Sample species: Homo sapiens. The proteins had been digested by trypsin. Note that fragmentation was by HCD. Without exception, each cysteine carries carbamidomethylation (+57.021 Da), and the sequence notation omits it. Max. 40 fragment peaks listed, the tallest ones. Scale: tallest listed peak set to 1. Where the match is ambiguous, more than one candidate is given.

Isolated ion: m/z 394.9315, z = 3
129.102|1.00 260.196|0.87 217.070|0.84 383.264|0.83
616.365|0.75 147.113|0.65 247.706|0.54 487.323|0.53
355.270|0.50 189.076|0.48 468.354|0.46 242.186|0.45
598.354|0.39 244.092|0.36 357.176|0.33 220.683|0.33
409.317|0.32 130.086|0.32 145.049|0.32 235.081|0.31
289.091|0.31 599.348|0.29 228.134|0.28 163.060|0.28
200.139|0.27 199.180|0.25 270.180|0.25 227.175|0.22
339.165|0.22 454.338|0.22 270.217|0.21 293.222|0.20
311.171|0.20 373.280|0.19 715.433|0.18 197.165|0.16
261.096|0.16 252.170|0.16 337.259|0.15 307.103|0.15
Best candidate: LKLLVQ(+0.98)NILK, very likely; LKLLVQN(+0.98)ILK, long shot
Too few site-determining ions to place the modification firmly.
Mods: deamidation on Q6
Calculated mass: 1181.7747 Da
Cleavages seen: 8 of 9
Species: Homo sapiens
Stretches of unproven order: L1-K2
Annotated peaks, assuming the first:
| m/z | ion |
|---|---|
| 147.113 | y1 |
| 260.196 | y2 |
| 373.280 | y3 |
| 487.323 | y4 |
| 616.365 | y5 |
| 715.433 | y6 |
| 242.186 | b2 |
| 355.270 | b3 |
| 468.354 | b4 |
| 129.102 | y1-H2O |
| 130.086 | y1-NH3 |
| 337.259 | b3-H2O |
| 357.176 | int(Q(+0.98)NI) |
| 454.338 | int(KLLV) |